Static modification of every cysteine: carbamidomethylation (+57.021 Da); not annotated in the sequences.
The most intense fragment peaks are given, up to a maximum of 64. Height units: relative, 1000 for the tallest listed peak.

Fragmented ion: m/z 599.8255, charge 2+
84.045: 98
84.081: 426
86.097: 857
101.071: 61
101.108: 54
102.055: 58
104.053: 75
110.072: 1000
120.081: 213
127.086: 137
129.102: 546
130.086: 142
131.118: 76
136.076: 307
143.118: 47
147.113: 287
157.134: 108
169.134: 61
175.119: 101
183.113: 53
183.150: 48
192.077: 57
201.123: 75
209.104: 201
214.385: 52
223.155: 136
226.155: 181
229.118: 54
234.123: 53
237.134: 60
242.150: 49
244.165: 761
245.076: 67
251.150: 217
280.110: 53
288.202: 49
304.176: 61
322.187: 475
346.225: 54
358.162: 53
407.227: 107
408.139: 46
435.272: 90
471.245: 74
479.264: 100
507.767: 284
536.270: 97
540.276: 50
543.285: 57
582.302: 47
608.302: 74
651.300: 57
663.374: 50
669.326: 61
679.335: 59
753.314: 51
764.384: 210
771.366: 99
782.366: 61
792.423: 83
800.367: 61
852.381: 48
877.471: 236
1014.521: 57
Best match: IAHLLDEYPK - 0.99
Modified residues: none
Theoretical neutral mass: 1197.6394 Da
Explained intensity: 80%
Cleavages seen: 9 of 9
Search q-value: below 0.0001
Protein's organism: Dreissena polymorpha
Order not fixed by the main ion series: none
What each peak is:
m/z 147.113: y1
m/z 244.165: y2
m/z 407.227: y3
m/z 536.270: y4
m/z 651.300: y5
m/z 764.384: y6
m/z 877.471: y7
m/z 1014.521: y8
m/z 507.767: y8^2
m/z 543.285: y9^2
m/z 322.187: b3
m/z 435.272: b4
m/z 663.374: b6
m/z 792.423: b7
m/z 129.102: y1-H2O
m/z 130.086: y1-NH3
m/z 226.155: y2-H2O
m/z 304.176: b3-H2O
m/z 157.134: a2
m/z 201.123: int LD-CO
m/z 209.104: int AH
m/z 223.155: int HL-CO
m/z 229.118: int LD
m/z 245.076: int DE
m/z 251.150: int HL
m/z 358.162: int LDE
m/z 408.139: int DEY
m/z 471.245: int LLDE
m/z 479.264: int HLLD
m/z 84.045: Imm-E-H2O
m/z 84.081: Imm-K-NH3
m/z 86.097: Imm-L/I
m/z 101.108: Imm-K
m/z 102.055: Imm-E
m/z 110.072: Imm-H
m/z 136.076: Imm-Y

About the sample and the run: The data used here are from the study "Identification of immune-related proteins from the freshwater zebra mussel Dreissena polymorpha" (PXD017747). Material from Dreissena polymorpha was analysed. Enzymatic digestion was performed using trypsin. For these measurements the instrument was Q Exactive HF.